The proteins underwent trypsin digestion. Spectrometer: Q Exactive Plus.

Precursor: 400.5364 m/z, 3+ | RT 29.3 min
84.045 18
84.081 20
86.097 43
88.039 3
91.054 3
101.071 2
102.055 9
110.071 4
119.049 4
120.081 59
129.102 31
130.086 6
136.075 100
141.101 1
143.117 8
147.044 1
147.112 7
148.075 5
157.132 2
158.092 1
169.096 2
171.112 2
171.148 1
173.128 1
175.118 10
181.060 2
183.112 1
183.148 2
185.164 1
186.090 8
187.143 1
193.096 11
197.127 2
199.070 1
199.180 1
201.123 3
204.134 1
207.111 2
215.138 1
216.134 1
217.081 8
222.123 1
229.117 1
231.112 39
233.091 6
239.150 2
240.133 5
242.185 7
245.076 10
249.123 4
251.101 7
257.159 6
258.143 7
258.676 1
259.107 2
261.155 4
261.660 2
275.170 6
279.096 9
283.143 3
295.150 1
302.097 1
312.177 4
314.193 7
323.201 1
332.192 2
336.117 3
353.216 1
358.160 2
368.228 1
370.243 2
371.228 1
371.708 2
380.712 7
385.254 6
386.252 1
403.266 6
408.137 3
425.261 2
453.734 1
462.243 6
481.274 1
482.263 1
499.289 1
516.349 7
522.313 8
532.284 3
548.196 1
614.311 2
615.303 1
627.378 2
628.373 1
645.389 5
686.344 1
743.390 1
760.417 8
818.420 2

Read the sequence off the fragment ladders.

Neutral precursor mass: 1198.587 Da, from m/z 400.5364 at charge 3+.

With water plus a proton (19.018) as the starting point, the y ladder from the C-terminus reads:
y1 147.112: +128.094 = K
y2 275.170: +128.058 = Q
y3 403.266: +128.096 = K
y4 516.349: +113.083 = L/I
y5 645.389: +129.040 = E
y6 760.417: +115.028 = D
Subtracting the last y ion from MH+: 439.18 = an open gap

That gives [439.18]DELKQK; these steps do not settle the rest. Mass does not tell L from I, so L stands for either.

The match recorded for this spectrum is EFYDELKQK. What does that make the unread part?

439.18: EFY, 439.174 by calculation
Peptide mass: 1198.587 Da (calculated).

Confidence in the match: secure, 99%
Explained peaks: 147.11 y(1), 275.17 y(2), 403.27 y(3), 516.35 y(4), 258.68 y(4) 2+, 645.39 y(5), 323.20 y(5) 2+, 760.42 y(6), 380.71 y(6) 2+, 462.24 y(7) 2+, 129.10 y(1)-H2O, 130.09 y(1)-NH3, 257.16 y(2)-H2O, 258.14 y(2)-NH3, 385.25 y(3)-H2O, 627.38 y(5)-H2O, 314.19 y(5)-H2O 2+, 743.39 y(6)-NH3, 371.71 y(6)-H2O 2+, 453.73 y(7)-NH3 2+, 259.11 b(2)-H2O, 102.06 a(1), 249.12 a(2), 217.08 int. DE-CO, 242.19 int. LK, 245.08 int. DE, 251.10 int. YD-CO, 279.10 int. YD, 353.22 int. ELK-H2O, 358.16 int. DEL, 370.24 int. LKQ, 371.23 int. ELK, 408.14 int. YDE, 499.29 int. ELKQ, 84.05 imm(E-H2O), 84.08 imm(K-NH3), 86.10 imm(L/I), 88.04 imm(D), 101.07 imm(Q), 120.08 imm(F), 136.08 imm(Y)